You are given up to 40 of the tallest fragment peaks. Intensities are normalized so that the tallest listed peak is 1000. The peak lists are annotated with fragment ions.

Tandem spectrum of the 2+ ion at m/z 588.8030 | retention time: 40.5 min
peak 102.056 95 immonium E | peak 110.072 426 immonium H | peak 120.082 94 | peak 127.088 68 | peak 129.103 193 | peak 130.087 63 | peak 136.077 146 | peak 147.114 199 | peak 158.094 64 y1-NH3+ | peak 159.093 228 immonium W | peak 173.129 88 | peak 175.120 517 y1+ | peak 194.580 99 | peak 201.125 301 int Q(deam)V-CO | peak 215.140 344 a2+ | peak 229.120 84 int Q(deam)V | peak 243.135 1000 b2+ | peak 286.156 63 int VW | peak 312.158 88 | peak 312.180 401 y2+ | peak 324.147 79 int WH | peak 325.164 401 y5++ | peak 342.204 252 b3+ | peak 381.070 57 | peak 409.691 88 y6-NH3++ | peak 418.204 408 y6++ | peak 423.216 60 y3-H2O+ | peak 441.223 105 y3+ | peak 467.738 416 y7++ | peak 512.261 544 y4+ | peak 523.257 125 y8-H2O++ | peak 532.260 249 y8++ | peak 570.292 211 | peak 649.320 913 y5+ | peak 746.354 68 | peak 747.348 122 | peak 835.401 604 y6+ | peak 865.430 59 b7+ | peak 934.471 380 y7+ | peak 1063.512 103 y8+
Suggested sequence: IQ(deam)VWHAEHR (99%)
PTMs: deamidation on Q2
Chemical formula: C53H77N17O14
Calculated monoisotopic mass: 1175.5836 Da
Mass error: +6.7 ppm
Source protein: Ezrin (EZR, P15311)
Location: 172-180
Precursor neutral mass: 1175.591 Da
Residues the ladder does not order: none

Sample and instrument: Taxon: Homo sapiens. Recorded for this sample: material: saliva; clinical group: healthy; fraction: 2. Proteins were proteolysed with trypsin. Fragmentation type: HCD.